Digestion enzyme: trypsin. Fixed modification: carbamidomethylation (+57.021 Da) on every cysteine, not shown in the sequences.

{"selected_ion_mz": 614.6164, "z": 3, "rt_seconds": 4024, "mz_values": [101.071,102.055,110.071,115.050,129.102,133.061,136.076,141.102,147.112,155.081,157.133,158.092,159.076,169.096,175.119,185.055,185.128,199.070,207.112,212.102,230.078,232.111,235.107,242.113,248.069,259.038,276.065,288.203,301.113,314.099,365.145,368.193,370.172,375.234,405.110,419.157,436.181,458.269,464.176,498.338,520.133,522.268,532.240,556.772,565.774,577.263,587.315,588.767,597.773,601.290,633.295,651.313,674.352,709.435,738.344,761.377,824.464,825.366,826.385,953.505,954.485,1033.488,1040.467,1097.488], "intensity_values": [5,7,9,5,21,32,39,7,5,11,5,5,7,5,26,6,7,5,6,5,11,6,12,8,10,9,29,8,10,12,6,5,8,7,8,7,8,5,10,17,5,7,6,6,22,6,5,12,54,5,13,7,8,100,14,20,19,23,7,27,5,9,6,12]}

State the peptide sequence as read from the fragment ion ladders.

The precursor, m/z 614.6164 with charge state 3+, has neutral mass 1840.827 Da.

y ladder as read from the C-terminus, with water plus a proton (19.018) as the base:
y1 175.119: +156.101 = R
y2 288.203: +113.084 = L/I
y3 375.234: +87.031 = S
y4 522.268: +147.034 = M(+15.99)
y5 651.313: +129.045 = E
y6 738.344: +87.031 = S
y? 1040.467: +302.123 = an unresolved gap
y? 1097.488: +57.021 = G
Gap from the last y ion to MH+: 744.35 = an unresolved gap

b series (read from the N-terminus; start 1.007, a proton):
b? 115.050: +114.043 = a gap consistent with N, or G + G
b? 230.078: +115.028 = D
b? 464.176: +234.098 = a gap, perhaps A + Y, or F + S, or H + P
b? 577.263: +113.087 = L/I

Joining the ladders at b 577.263 and y 1097.488: 168.09 = a gap, perhaps A + P

So far the sequence reads <gap 114.043>D<gap 234.098>L<gap 168.09>G<gap 302.123>SEM[Oxidation]SLR, with masses in place of the unread parts. Leu and Ile weigh the same, so both are written L.

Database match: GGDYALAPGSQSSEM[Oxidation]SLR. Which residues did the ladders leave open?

GG weighs 114.043, for the gap of 114.043.
YA weighs 234.100, for the gap of 234.098.
AP weighs 168.090, for the gap of 168.09.
SQS weighs 302.123, for the gap of 302.123.
The peptide's calculated mass is 1840.826 Da.

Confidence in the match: 0.99
Fragment matches: {"y1": 175.119, "y2": 288.203, "y3": 375.234, "y4": 522.268, "y5": 651.313, "y6": 738.344, "y9": 1040.467, "y10": 1097.488, "y11^2": 597.773, "y12^2": 633.295, "b2": 115.050, "b3": 230.078, "b5": 464.176, "b6": 577.263, "y1-NH3": 158.092, "y4-CH4SO": 458.269, "y5-CH4SO": 587.315, "y7-CH4SO": 761.377, "y10-CH4SO": 1033.488, "y11-CH4SO^2": 565.774, "y11-H2O^2": 588.767, "y12-CH4SO^2": 601.290, "a5": 436.181, "internal-PGS": 242.113, "internal-PGSQ": 370.172, "imm Q": 101.071, "imm E": 102.055, "imm Y": 136.076}
Another precursor seems to contribute: DCEDPNPLIR/2 at m/z 614.78, with b2 276.065, b3 405.110, y4 498.338, b4 520.133, y6 709.435, y7 824.464, y8 953.505